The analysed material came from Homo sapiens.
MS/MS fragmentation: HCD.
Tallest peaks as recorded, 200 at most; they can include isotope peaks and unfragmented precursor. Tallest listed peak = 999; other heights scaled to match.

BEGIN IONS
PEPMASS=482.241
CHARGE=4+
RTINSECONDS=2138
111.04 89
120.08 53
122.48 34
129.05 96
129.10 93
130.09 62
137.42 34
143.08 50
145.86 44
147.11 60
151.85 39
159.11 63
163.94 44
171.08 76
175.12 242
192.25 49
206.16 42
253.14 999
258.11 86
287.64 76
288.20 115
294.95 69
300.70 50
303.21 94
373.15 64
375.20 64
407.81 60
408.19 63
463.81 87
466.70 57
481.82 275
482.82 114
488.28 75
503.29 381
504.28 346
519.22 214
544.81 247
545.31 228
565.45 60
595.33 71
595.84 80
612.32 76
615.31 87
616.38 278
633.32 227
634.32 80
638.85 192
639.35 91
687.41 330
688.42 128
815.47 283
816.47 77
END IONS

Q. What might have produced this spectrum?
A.
  M[Oxidation]KDQMSTSSVQALAERK (confidence 95%)

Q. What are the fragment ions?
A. 147.11 y1, 303.21 y2, 503.29 y4, 616.38 y5, 687.41 y6, 815.47 y7, 544.81 y10++, 595.33 y11++, 638.85 y12++, 519.22 b4, 129.10 y1-H2O, 130.09 y1-NH3, 373.15 b3-H2O, 545.31 y10++ iso1, 688.42 y6 iso1, 816.47 y7 iso1

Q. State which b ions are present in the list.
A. b4.

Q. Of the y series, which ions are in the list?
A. y1, y2, y4, y5, y6, y7, y10, y11 and y12.